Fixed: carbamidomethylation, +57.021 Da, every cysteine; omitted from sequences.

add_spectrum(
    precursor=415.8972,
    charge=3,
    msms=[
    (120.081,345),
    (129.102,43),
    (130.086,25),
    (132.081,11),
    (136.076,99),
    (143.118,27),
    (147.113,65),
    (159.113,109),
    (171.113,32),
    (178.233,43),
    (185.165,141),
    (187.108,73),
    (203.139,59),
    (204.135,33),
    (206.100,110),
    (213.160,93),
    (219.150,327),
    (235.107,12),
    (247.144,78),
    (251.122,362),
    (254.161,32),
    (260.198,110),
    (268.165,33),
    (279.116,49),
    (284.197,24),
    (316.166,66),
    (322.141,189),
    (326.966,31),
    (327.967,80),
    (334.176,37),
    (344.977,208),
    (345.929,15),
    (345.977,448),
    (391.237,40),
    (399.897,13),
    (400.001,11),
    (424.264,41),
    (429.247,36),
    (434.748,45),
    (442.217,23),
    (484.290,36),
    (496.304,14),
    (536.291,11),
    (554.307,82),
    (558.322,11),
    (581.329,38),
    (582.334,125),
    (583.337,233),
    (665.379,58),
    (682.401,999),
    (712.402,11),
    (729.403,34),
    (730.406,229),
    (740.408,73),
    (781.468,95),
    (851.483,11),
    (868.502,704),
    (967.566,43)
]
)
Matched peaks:
- 147.113: y1
- 204.135: y2
- 429.247: y4
- 682.401: y6
- 781.468: y7
- 391.237: y7(2+)
- 868.502: y8
- 434.748: y8(2+)
- 967.566: y9
- 484.290: y9(2+)
- 279.116: b2
- 129.102: y1-H2O
- 130.086: y1-NH3
- 187.108: y2-NH3
- 665.379: y6-NH3
- 851.483: y8-NH3
- 251.122: a2
- 219.150: int(FV-CO)
- 247.144: int(FV)
- 254.161: int(PR)
- 316.166: int(FVS-H2O)
- 334.176: int(FVS)
- 536.291: int(PRPQG)
- 120.081: imm F
Possible peptides:
1. MFVSVPRPQGK: firm
Formula: C56H92N16O14S | Precursor error: -0.2 ppm | Bonds covered: 7 of 10 | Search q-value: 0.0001 | From protein: Pulmonary surfactant-associated protein B (LOC113497828, A0A7E5VYH6) | Position in protein: 550-560 | Organism: Trichoplusia ni

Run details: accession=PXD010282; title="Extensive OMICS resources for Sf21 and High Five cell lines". The study's record names Spodoptera frugiperda and Trichoplusia ni. The sample: strain: High Five; material: cells; extract: tryptic peptides, high pH reversed-phase prefractionated; method: MaxQuant Andromeda peak list, HCD FTMS. enzyme=trypsin. Charge deconvolution was applied to those fragments whose charge was readable.